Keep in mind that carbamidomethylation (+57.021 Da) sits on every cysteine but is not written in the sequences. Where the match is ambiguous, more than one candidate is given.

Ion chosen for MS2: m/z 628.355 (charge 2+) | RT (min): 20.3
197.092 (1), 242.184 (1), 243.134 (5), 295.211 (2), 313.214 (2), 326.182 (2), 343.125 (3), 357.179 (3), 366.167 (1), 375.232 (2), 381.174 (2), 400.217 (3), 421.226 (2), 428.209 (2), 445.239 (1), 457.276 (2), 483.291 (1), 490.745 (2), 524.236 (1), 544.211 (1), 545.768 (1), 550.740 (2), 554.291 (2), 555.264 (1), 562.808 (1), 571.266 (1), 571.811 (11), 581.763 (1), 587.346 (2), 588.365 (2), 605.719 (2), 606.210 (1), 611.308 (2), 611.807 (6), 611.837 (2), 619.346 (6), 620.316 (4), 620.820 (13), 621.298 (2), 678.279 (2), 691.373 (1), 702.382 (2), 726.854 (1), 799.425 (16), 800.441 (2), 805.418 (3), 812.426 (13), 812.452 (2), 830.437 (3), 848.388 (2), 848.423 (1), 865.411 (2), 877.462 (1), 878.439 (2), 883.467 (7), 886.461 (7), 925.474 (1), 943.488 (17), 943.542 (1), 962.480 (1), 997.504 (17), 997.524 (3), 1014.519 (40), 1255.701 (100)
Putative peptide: LKAGSPDIVEAR (high)
Monoisotopic mass: 1254.6932 Da
Bonds covered: 7 of 11
Protein's organism: Caulobacter vibrioides
Peak annotations:
* 242.184 = b2
* 295.211 = b3-18
* 326.182 = b7-18^2+
* 400.217 = y7^2+
* 457.276 = b5
* 562.808 = y11-18^2+
* 571.811 = y11^2+
* 587.346 = y5
* 619.346 = precursor-18^2+
* 702.382 = y6
* 799.425 = y7
* 886.461 = y8
* 925.474 = y9-18
* 943.488 = y9
* 997.504 = y10-17
* 1014.519 = y10
* 1255.701 = precursor

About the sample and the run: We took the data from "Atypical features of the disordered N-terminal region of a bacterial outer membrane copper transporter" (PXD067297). Origin (species): Caulobacter vibrioides NA1000. Sample details: strain: NA1000; medium: PYE. Enzymatic digestion was performed using trypsin. Source instrument: timsTOF Pro.